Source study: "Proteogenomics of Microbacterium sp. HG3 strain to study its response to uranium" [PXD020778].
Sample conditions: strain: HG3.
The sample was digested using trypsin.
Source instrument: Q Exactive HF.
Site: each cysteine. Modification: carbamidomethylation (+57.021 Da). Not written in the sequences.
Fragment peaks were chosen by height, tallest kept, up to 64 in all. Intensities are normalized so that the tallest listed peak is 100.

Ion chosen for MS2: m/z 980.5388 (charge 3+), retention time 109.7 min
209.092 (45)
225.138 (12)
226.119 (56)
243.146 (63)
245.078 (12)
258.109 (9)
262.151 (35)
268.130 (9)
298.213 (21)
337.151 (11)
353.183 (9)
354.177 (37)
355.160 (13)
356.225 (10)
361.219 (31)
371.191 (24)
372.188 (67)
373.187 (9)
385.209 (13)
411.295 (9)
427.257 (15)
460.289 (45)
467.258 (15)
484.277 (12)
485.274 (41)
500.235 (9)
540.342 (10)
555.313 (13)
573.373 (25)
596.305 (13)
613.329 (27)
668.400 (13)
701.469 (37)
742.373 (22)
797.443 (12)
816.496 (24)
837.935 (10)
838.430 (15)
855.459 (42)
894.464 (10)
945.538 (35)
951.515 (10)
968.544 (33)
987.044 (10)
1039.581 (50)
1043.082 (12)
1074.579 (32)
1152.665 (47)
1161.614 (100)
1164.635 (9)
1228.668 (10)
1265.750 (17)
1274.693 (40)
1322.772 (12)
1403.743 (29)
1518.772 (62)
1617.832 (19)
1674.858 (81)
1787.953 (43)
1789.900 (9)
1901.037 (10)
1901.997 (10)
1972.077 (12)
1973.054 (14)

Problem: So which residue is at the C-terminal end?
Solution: R, arginine.

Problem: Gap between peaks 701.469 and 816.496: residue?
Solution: A residue mass of 115.027, that of aspartate (D), matches the observed gap of 115.027.

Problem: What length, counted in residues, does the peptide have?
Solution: Number of residues: 26.

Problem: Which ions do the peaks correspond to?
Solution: 1161.614 = y10; 1674.858 = y15; 372.188 = b3; 243.146 = b2; 1518.772 = y13; 226.119 = b2-17; 1039.581 = b9; 1152.665 = b10; 460.289 = y4; 1787.953 = y16; 855.459 = b7; 485.274 = b4; 1274.693 = y11; 354.177 = b3-18; 701.469 = y6; 262.151 = y2; 945.538 = y8; 968.544 = b8; 1074.579 = y9; 361.219 = y3; 1403.743 = y12; 613.329 = b5; 573.373 = y5; 371.191 = internal ELQ; 816.496 = y7; 742.373 = b6; 298.213 = internal IIA; 1617.832 = y14; 1265.750 = b11; 838.430 = b7-17; 467.258 = b4-18; 427.257 = internal EIIA; 596.305 = b5-17; 385.209 = internal LGVD; 355.160 = b3-17; 225.138 = b2-18; 1322.772 = b12; 484.277 = internal LQEI; 245.078 = internal DE; 1972.077 = y18; 1043.082 = y19(2+); 951.515 = b8-17; 1901.037 = y17; 837.935 = y15(2+); 500.235 = internal ELQE; 258.109 = internal QE; 411.295 = internal IIAI; 353.183 = internal ELQ-18

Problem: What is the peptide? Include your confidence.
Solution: NKELQEIIAILGVDELSEEDKIVVSR
Assignment confidence: very high, 99%